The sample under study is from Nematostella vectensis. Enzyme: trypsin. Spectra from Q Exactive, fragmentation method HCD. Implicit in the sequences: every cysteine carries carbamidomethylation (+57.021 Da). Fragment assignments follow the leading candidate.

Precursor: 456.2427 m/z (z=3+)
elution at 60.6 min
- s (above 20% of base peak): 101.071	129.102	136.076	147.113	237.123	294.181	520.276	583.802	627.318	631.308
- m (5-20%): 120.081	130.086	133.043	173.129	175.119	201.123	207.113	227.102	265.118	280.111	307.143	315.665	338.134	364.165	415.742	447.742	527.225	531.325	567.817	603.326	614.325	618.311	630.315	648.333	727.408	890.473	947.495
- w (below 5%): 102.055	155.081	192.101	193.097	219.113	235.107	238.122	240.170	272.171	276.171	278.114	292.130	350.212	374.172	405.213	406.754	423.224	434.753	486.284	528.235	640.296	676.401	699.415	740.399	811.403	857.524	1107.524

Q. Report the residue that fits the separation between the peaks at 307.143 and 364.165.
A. The gap is 57.022, which matches glycine (G), residue mass 57.021.

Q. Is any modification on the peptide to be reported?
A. None.

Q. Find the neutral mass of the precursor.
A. 1365.706 Da, where the mass equals 3 times (m/z − 1.00728).

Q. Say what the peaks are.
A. 147.113 = y1, 307.143 = y2, 364.165 = y3, 527.225 = y4, 583.802 = y9++, 627.318 = y10++, 201.123 = b2, 727.408 = b6, 129.102 = y1-H2O, 130.086 = y1-NH3, 618.311 = y10-H2O++, 173.129 = a2, 699.415 = a6, 101.071 = immonium Q, 102.055 = immonium E, 133.043 = immonium C(cam), 136.076 = immonium Y

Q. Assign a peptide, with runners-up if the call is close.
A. ISLRQELYGCK (99%)

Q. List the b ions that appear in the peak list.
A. b2 and b6.

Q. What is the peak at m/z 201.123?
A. The signal at m/z 201.123 corresponds to b2, namely the first 2 residues (IS), charge 1+.

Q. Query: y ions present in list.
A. y1, y2, y3, y4, y9 and y10.

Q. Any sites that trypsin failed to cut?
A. Yes, 1; the enzyme did not cut after R4.